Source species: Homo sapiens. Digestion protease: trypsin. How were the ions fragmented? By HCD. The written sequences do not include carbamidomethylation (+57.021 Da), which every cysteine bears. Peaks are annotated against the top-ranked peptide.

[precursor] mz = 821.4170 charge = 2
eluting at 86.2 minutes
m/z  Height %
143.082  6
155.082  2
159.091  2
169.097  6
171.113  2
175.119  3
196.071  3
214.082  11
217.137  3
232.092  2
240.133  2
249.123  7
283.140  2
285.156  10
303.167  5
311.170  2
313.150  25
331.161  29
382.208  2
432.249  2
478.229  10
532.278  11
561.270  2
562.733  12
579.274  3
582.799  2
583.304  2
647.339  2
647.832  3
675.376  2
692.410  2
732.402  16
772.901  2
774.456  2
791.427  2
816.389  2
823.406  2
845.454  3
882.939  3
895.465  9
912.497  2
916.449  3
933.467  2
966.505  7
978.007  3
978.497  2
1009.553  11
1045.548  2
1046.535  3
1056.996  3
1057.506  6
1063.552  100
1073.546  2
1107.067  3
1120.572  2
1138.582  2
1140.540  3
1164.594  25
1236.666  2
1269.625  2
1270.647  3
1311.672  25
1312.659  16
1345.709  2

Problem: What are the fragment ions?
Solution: 1063.552 is y10, 331.161 is b3, 313.150 is b3-H2O, 1311.672 is y12, 1164.594 is y11, 732.402 is y7, 532.278 is y10 2+, 214.082 is b2-H2O, 478.229 is b4, 895.465 is y8, 966.505 is y9, 249.123 is FT internal, 169.097 is PA internal, 303.167 is a3, 1046.535 is y10-NH3, 579.274 is b5, 175.119 is y1, 647.832 is y12-NH3 2+, 647.339 is y12-H2O 2+, 232.092 is b2, 583.304 is y11 2+ isotope, 582.799 is y11 2+, 675.376 is y6, 1045.548 is y10-H2O, 561.270 is b5-H2O

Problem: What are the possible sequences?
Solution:
1) (carb)-TSVFTPAYGSVTNVR 99%